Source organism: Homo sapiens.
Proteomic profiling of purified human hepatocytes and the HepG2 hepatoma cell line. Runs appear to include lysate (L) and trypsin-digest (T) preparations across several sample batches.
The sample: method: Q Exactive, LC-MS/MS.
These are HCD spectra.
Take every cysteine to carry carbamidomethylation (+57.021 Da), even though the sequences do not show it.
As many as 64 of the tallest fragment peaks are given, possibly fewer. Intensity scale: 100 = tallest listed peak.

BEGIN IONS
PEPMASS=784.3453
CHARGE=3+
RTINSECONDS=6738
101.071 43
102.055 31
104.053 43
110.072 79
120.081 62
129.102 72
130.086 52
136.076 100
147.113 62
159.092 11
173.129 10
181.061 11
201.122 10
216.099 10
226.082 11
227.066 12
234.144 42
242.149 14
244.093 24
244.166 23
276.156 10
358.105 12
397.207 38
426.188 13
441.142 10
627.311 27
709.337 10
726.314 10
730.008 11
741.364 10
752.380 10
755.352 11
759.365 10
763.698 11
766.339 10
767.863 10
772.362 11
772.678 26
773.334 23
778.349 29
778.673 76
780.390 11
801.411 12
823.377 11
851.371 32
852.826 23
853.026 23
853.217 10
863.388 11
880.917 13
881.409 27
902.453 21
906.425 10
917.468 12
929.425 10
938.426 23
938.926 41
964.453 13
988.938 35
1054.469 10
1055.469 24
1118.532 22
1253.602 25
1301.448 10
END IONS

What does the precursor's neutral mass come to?
2350.014 Da; that is (m/z − 1.00728) times 3.

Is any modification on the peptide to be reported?
Negative.

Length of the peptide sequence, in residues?
It contains 19 residues.

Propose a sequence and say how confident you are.
QDMTDDLDHYTNTYQIYSK
Confidence in the match: very high, 99%

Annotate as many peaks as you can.
136.08: immonium Y, 110.07: immonium H, 778.67: parent-NH3+++, 129.10: y(1)-H2O, 147.11: y(1), 130.09: y(1)-NH3, 101.07: a(1), 104.05: immonium M, 234.14: y(2), 938.93: y(15)++ isotope, 397.21: y(3), 988.94: y(16)++, 778.35: parent-H2O+++, 244.09: b(2), 938.43: y(15)++, 902.45: y(7), 242.15: int. QI, 880.92: y(14)++, 801.41: y(6), 227.07: b(2)-NH3, 358.11: b(3)-NH3, 226.08: b(2)-H2O, 1054.47: y(17)++, 709.34: y(11)++, 929.43: y(15)-H2O++, 216.10: a(2)

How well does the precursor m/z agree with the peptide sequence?
The computed m/z is 784.3426; the error is therefore +3.4 ppm.

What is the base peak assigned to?
m/z 136.076 is due to immonium Y, that is, the immonium ion of tyrosine.

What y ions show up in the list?
y1, y2, y3, y6, y7, y11, y14, y15, y16 and y17.

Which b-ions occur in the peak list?
b2.